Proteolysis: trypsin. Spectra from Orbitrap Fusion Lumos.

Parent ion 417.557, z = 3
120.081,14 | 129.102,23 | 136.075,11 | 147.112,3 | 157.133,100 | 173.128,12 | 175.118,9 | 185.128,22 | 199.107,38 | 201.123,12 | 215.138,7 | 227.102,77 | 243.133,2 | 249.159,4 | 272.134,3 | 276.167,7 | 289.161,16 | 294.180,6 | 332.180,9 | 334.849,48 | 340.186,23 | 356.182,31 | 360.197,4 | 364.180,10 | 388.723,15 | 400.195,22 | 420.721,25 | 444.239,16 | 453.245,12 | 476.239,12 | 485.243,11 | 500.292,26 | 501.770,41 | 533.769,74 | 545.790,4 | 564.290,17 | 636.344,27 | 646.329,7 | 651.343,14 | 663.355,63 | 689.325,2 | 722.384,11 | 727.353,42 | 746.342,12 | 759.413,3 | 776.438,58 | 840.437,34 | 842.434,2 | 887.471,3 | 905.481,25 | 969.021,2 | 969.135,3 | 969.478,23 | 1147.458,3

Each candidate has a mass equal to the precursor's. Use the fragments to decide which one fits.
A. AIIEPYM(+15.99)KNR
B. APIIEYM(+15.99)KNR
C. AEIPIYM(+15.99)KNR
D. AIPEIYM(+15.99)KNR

Result: D, AIPEIYM(+15.99)KNR. Count of matched b and y ions: 7 for A, 7 for B, 7 for C and 11 for D.

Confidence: confident, 99%
Fragment matches: 175.12 (y1) | 289.16 (y2) | 564.29 (y4) | 727.35 (y5) | 364.18 (y5^2) | 840.44 (y6) | 420.72 (y6^2) | 969.48 (y7) | 485.24 (y7^2) | 533.77 (y8^2) | 356.18 (y8^3) | 185.13 (b2) | 272.13 (y2-NH3) | 500.29 (y4-CH4SO) | 663.36 (y5-CH4SO) | 332.18 (y5-CH4SO^2) | 776.44 (y6-CH4SO) | 388.72 (y6-CH4SO^2) | 905.48 (y7-CH4SO) | 453.25 (y7-CH4SO^2) | 476.24 (y7-H2O^2) | 501.77 (y8-CH4SO^2) | 157.13 (a2) | 340.19 (internal-IPE) | 136.08 (imm(Y))